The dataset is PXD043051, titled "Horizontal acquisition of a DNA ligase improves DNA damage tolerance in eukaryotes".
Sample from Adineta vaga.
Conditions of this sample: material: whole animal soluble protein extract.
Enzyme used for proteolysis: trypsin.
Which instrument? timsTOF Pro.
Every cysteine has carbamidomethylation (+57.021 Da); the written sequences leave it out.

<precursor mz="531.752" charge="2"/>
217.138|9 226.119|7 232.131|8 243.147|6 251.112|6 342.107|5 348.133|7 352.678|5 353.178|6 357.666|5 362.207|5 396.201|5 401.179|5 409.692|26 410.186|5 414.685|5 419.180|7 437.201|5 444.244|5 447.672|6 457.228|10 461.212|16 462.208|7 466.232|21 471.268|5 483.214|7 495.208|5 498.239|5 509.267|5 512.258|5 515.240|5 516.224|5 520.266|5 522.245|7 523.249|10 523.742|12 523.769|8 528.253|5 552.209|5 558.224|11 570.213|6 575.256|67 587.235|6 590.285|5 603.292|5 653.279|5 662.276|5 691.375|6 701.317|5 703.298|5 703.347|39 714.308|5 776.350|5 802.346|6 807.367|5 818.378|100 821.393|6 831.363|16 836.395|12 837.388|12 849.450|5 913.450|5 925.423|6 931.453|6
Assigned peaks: y4 (461.21); y5 (575.26); y6 (703.35); y7 (818.38); y7^2 (409.69); y8 (931.45); y8^2 (466.23); b7 (831.36); y5-NH3 (558.22); y7-NH3^2 (401.18); y8-H2O (913.45); y8-H2O^2 (457.23); a2 (217.14); parent-NH3^2 (523.25); int KN (243.15)
Interpretation: MLDKNNDGR, secure, 99%
Mods: none; Molecular formula: C41H71N15O16S; Monoisotopic mass: 1061.4924 Da; Bonds covered: 6 of 8; Observed mass: 1061.489 Da; Order not fixed by the main ion series: N6-D7, G8-R9